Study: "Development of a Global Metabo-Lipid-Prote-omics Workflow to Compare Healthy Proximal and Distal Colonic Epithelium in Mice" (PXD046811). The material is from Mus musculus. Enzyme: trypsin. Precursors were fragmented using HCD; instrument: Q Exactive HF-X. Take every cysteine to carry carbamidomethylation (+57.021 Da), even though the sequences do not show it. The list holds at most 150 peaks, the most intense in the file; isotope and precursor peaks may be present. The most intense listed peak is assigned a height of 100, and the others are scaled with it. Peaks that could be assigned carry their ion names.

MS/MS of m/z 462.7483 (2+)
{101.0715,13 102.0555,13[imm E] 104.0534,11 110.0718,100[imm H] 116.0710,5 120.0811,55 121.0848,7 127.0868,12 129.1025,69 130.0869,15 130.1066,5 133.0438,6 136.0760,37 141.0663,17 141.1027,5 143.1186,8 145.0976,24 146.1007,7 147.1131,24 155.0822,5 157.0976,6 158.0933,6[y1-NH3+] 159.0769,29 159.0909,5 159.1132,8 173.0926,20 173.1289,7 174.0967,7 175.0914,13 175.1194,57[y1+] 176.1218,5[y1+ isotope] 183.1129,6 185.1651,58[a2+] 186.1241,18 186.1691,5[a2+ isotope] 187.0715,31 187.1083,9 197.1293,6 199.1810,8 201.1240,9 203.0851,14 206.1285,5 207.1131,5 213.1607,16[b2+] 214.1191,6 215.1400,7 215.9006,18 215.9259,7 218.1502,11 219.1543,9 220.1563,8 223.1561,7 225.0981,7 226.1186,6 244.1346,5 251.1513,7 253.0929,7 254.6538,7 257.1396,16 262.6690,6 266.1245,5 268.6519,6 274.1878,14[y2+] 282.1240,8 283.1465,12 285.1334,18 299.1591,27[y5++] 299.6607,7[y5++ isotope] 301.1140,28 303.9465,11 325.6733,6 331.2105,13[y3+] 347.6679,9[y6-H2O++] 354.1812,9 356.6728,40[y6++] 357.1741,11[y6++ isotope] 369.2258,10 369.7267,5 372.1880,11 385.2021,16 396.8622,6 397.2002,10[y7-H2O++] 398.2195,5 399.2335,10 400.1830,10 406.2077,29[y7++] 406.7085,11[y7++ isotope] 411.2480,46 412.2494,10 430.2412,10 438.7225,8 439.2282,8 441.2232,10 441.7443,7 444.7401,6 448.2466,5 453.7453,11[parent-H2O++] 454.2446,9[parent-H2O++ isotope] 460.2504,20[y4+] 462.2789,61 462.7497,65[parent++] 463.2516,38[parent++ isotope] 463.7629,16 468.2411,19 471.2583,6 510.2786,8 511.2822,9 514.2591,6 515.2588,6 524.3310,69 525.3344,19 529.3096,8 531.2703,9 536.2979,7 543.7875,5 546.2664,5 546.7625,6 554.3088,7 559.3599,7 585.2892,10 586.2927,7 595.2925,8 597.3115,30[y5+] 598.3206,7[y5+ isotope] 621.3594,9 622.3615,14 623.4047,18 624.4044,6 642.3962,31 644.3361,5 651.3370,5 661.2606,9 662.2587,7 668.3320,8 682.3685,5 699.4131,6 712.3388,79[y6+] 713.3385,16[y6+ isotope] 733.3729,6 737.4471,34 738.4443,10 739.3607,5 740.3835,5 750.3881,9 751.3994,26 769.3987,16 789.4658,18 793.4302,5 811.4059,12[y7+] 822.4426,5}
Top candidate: LVDHEGVR (prob. 0.99)
Modified residues: none; Elemental formula: C39H65N13O13; Calculated monoisotopic mass: 923.4825 Da; Backbone bonds with an ion: 7 of 7; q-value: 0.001; From protein: Queuosine 5'-phosphate N-glycosylase/hydrolase (QNG1, G3X8U3); Protein positions: 22-29; Protein's organism: Mus musculus; Peptide ends: one end was not made by the enzyme; Order not fixed by the main ion series: none